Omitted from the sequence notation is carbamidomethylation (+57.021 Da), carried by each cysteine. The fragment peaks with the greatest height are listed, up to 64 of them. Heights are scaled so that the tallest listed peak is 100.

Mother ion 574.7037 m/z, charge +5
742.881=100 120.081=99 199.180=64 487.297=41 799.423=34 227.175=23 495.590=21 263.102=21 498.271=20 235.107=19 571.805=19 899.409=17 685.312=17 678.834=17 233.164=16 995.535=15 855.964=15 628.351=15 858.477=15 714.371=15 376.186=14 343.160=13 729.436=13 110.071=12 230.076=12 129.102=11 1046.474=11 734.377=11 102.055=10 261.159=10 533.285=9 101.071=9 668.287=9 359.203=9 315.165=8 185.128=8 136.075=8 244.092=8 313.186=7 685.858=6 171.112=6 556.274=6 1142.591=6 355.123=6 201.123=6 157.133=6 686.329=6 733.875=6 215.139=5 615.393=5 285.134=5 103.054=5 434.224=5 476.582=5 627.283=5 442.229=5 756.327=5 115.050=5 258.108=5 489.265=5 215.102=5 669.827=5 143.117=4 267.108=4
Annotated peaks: 487.297 [y4] | 615.393 [y5 +K] | 729.436 [y6 +N] | 858.477 [y7 +E] | 995.535 [y8 +H] | 498.271 [y8²⁺] | 571.805 [y9²⁺ +F] | 628.351 [y10²⁺ +L] | 685.858 [y11²⁺ +D] | 714.371 [y12²⁺ +G] | 476.582 [y12³⁺] | 742.881 [y13²⁺ +G] | 495.590 [y13³⁺] | 799.423 [y14²⁺ +L] | 533.285 [y14³⁺] | 855.964 [y15²⁺ +L] | 185.128 [b2 +LA] | 313.186 [b3 +Q] | 442.229 [b4 +E] | 556.274 [b5 +N] | 685.312 [b6 +E] | 899.409 [b8 +VD] | 1046.474 [b9 +F] | 129.102 [y1-H2O] | 489.265 [y8-H2O²⁺] | 733.875 [y13-H2O²⁺] | 668.287 [b6-NH3] | 157.133 [a2] | 115.050 [int(GG)] | 143.117 [int(LG-CO)] | 171.112 [int(LG)] | 199.180 [int(IL-CO)] | 215.102 [int(VD)] | 227.175 [int(IL)] | 230.076 [int(GGD)] | 233.164 [int(FI-CO)] | 235.107 [int(DF-CO)] | 244.092 [int(EN)] | 258.108 [int(QE)] | 261.159 [int(FI)] | 263.102 [int(DF)] | 267.108 [int(HE)] | 285.134 [int(FH)] | 343.160 [int(NEV)] | 376.186 [int(DFI)] | 101.071 [imm Q] | 102.055 [imm E] | 110.071 [imm H] | 120.081 [imm F]
Putative IDs:
1. LAQENEVDFILLGGDLFHENKPSRK (very high, 99%)
Modifications: none | Molecular formula: C128H201N35O40 | Monoisotopic mass: 2868.4770 Da | Precursor mass error: +1.8 ppm | Bonds covered: 19 of 24 | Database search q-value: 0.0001 | Protein: Double-strand break repair protein MRE11 (MRE11, P49959) | Location: 46-70 | Stretches of unproven order: L1-A2, V7-D8, P22-K25

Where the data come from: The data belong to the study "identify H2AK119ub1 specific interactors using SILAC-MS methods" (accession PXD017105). The material is from Homo sapiens. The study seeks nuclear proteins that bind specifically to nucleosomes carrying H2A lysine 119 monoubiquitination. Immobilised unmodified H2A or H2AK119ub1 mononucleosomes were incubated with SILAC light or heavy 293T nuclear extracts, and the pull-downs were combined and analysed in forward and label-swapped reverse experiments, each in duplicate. Experimental condition: strain: HEK293T; material: nuclear extract pull-down; extract: mononucleosome pull-down, in-gel digest; bait: H2AK119ub1 mononucleosome and unmodified H2A mononucleosome mixed. Cleavage enzyme: trypsin. Peptides were fragmented with HCD and the spectra were recorded on Q Exactive.